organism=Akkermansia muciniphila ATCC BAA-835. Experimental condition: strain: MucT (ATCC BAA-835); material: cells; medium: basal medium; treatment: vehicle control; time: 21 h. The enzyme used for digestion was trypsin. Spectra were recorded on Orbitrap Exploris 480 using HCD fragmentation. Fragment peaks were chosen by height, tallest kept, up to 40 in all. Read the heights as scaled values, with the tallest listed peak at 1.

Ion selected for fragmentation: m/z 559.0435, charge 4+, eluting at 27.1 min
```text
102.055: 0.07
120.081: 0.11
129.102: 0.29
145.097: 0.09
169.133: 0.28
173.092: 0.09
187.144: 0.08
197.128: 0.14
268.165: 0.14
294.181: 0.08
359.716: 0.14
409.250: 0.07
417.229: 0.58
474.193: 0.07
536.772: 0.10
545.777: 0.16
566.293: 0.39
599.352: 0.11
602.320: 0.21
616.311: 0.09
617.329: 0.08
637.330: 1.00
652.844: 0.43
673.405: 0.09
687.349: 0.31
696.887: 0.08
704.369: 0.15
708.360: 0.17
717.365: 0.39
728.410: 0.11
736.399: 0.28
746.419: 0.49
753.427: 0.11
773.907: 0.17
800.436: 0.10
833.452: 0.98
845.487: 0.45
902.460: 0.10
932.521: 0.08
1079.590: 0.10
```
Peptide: MKAVDAALETLEEKSGKQER
Estimated confidence: good
Modified residues: none; Molecular formula: C93H161N27O34S; Monoisotopic mass: 2232.1420 Da; Mass error: +1.3 ppm; Matched intensity: 27%; Cleavages seen: 8 of 19; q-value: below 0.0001; Protein: Chromosome partition protein Smc (Amuc_0706, B2UQ08); Residues: 208-227; Protein's organism: Akkermansia muciniphila; Observed mass: 2232.145 Da; Residues the ladder does not order: M1-V4, D5-A6, E12-K14, S15-R20
Assigned peaks:
- 102.055: imm. E
- 536.772: y_9-H2O^2
- 545.777: y_9^2
- 602.320: y_10^2
- 616.311: b_6
- 652.844: y_11^2
- 687.349: b_7
- 704.369: y_6
- 708.360: y_12-H2O^2
- 717.365: y_12^2
- 773.907: y_13^2
- 800.436: b_8
- 902.460: y_16^2
Looks chimeric with: ATIANKFVPVAGGSAFK [z=3] - b_2 173.092, y_2 294.181, y_6 566.293, b_6 599.352, y_7 637.330, y_8 736.399, b_7 746.419, y_9 833.452, b_8 845.487, y_10 932.521, y_11 1079.590